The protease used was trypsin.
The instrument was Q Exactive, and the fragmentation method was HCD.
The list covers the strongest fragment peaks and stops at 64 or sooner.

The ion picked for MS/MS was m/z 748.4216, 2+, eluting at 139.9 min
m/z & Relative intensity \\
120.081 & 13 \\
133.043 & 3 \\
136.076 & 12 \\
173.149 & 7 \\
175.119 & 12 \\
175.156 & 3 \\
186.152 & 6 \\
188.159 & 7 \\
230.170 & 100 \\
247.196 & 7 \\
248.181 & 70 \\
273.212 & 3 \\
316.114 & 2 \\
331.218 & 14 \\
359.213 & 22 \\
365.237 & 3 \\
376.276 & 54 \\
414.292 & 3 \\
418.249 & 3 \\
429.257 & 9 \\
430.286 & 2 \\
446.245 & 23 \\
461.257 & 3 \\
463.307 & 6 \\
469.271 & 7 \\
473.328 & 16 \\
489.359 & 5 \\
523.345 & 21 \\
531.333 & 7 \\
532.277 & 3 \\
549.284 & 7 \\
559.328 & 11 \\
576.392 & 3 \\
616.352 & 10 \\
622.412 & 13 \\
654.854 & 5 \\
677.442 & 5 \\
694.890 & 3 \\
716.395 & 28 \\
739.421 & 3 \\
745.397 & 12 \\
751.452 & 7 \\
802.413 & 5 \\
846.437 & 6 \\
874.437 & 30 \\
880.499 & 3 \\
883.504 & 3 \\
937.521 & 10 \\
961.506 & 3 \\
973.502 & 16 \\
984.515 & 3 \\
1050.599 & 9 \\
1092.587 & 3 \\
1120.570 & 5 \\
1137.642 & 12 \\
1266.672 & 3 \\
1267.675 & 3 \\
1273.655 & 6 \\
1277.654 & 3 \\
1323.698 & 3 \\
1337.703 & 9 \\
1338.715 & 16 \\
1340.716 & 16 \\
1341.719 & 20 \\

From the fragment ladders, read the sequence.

A precursor at m/z 748.4216 with charge 2+ means a neutral mass of 1494.829 Da.

Start at 19.018 (water plus a proton) and follow the y series from the C-terminus:
y1 376.276: +357.258 = K(+229.16)
y2 523.345: +147.069 = F
y3 622.412: +99.067 = V
y4 751.452: +129.040 = E
y5 880.499: +129.047 = E
y6 937.521: +57.022 = G
y7 1050.599: +113.078 = L/I
y8 1137.642: +87.043 = S
The last y ion falls 358.19 short of MH+, which corresponds to E with the terminal +229.16

b ions in order from the N-terminus, measured from a proton (1.007):
b1 359.213: +358.206 = E with the terminal +229.16
b2 446.245: +87.032 = S
b3 559.328: +113.083 = L/I
b4 616.352: +57.024 = G
b5 745.397: +129.045 = E
b6 874.437: +129.040 = E
b7 973.502: +99.065 = V
b8 1120.570: +147.068 = F
Delta (MH+ - H2O - last b): 357.26 = K(+229.16)

With a calculated mass of 1494.834 Da, (+229.16)-ESLGEEVFK(+229.16) is the matched peptide. The masses do not tell L from I, so that choice is not read from the ladders.

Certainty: 99%
Fragment matches:
376.276  y1
523.345  y2
622.412  y3
751.452  y4
880.499  y5
937.521  y6
1050.599  y7
1137.642  y8
359.213  b1
446.245  b2
559.328  b3
616.352  b4
745.397  b5
874.437  b6
973.502  b7
1120.570  b8
331.218  a1
418.249  a2
531.333  a3
846.437  a6
739.421  precursor-H2O²⁺
316.114  internal GEE
120.081  imm(F)
230.170  cleaved tag